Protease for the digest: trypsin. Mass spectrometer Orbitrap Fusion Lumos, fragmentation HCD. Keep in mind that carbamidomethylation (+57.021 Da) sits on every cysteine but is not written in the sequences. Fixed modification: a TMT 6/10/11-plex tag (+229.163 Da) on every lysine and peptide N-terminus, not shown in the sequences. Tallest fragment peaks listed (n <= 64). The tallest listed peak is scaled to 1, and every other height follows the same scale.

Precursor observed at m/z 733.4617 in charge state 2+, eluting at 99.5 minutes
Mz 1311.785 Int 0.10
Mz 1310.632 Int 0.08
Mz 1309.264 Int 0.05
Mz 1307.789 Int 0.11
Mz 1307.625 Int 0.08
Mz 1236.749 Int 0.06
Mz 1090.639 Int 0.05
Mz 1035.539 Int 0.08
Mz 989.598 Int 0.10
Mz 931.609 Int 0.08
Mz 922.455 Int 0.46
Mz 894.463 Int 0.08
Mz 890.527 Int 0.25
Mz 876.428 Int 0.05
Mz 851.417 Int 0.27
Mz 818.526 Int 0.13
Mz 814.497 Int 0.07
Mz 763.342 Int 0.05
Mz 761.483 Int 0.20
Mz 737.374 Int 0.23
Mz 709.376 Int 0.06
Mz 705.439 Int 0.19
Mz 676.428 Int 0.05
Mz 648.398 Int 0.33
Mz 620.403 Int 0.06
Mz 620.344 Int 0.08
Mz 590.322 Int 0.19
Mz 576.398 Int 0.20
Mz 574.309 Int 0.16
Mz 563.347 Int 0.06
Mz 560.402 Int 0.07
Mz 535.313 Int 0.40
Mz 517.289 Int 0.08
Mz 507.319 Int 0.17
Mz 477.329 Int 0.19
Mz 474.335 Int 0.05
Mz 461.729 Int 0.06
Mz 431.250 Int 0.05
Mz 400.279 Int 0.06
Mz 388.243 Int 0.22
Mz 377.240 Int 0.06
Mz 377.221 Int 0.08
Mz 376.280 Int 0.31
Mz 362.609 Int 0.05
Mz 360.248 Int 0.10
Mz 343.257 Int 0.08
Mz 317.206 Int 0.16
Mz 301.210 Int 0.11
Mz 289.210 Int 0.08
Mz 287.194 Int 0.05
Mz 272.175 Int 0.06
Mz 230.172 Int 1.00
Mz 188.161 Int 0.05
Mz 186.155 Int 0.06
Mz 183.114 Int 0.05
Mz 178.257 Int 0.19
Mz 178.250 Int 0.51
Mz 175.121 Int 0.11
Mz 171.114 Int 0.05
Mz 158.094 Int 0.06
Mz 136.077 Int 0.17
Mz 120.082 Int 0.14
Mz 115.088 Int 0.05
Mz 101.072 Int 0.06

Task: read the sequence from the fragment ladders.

The precursor ion (m/z 733.4617, charge 2+) has a neutral mass of 1464.909 Da.

Series: y; read from: C-terminus; start: water plus a proton (19.018):
y1 376.280: +357.262 = K(+229.16)
y2 477.329: +101.049 = T
y3 576.398: +99.069 = V
y4 705.439: +129.041 = E
y5 818.526: +113.087 = L/I
y6 931.609: +113.083 = L/I
The gap from the last y ion to the whole peptide (MH+) is 534.31, which corresponds to a stretch of undetermined residues

b series | from N-terminus | start H+ (1.007):
b1 317.206: +316.199 = S with the terminal +229.16
b2 388.243: +71.037 = A
b3 535.313: +147.070 = F
b4 648.398: +113.085 = L/I
b5 761.483: +113.085 = L/I
b6 890.527: +129.044 = E
b7 989.598: +99.071 = V
b8 1090.639: +101.041 = T
What is left from the last b ion to MH+ less water: 357.27 = K(+229.16)

Matched peptide: SAFLIEVTK. Calculated mass: 1464.896 Da. The steps do not tell L from I, so the letters chosen there are not shown by the ladders.

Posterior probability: 0.99
Peak labels:
376.280,y(1)
477.329,y(2)
576.398,y(3)
705.439,y(4)
818.526,y(5)
931.609,y(6)
317.206,b(1)
388.243,b(2)
535.313,b(3)
648.398,b(4)
761.483,b(5)
890.527,b(6)
989.598,b(7)
1090.639,b(8)
289.210,a(1)
360.248,a(2)
507.319,a(3)
620.403,a(4)
120.082,immonium F
230.172,cleaved tag